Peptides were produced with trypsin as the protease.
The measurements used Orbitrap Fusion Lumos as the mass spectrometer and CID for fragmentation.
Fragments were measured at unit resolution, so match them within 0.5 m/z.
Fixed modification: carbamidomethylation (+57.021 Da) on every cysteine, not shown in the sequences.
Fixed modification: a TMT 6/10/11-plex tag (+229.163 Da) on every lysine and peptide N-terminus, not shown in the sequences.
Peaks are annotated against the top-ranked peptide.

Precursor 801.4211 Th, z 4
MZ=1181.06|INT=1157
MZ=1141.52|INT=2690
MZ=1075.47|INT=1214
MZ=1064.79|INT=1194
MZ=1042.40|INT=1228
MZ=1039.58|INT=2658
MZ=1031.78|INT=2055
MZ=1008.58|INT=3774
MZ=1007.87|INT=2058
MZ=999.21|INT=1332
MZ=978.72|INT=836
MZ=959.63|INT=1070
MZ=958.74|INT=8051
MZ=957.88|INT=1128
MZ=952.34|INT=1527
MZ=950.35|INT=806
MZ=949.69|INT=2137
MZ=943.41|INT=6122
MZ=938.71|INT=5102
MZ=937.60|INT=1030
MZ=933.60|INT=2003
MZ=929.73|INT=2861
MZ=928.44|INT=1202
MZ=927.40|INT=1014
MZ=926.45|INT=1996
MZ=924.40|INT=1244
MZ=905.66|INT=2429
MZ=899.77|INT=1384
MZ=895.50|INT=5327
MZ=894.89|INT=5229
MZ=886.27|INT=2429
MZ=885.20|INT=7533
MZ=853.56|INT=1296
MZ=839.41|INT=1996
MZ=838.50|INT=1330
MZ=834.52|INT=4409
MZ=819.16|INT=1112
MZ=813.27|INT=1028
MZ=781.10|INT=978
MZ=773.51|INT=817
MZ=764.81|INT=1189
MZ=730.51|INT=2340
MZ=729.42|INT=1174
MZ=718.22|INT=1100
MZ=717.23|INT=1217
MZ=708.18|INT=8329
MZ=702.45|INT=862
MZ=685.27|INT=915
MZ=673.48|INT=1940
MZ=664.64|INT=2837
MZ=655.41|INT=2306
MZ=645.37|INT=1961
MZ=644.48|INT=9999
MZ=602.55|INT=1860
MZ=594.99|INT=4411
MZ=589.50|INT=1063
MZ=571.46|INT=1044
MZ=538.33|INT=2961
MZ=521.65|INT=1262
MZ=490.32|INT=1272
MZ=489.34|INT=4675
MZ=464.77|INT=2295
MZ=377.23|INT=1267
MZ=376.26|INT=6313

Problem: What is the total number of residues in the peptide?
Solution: 24 residues.

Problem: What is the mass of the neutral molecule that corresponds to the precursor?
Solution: The neutral mass is 3201.655 Da, from (m/z − 1.00728) × 4.

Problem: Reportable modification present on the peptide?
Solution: No.

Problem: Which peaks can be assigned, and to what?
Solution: 644.48 = b3; 708.18 = y10^2+; 376.26 = y1; 894.89 = b14^2+; 938.71 = b15^2+; 489.34 = y2; 929.73 = y14^2+ or b15-18^2+; 1141.52 = b8; 730.51 = y4; 1031.78 = y16^2+; 645.37 = b3 13C; 602.55 = y3; 838.50 = b13^2+; 490.32 = y2 13C; 377.23 = y1 13C; 1042.40 = b7; 781.10 = b12^2+

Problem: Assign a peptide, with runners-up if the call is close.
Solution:
1. EVWPEGDVFGSQDISPEEEIQLLK 99%

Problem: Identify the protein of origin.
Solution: Protein timeless homolog (TIMELESS, Q9UNS1), residues 624 to 647.

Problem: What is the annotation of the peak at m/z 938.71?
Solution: The peak at m/z 938.71 is b15^2+: the first 15 residues (EVWPEGDVFGSQDIS), charge 2+.

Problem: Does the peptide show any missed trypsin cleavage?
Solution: Zero.

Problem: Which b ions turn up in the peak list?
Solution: b3, b7, b8, b12, b13, b14 and b15.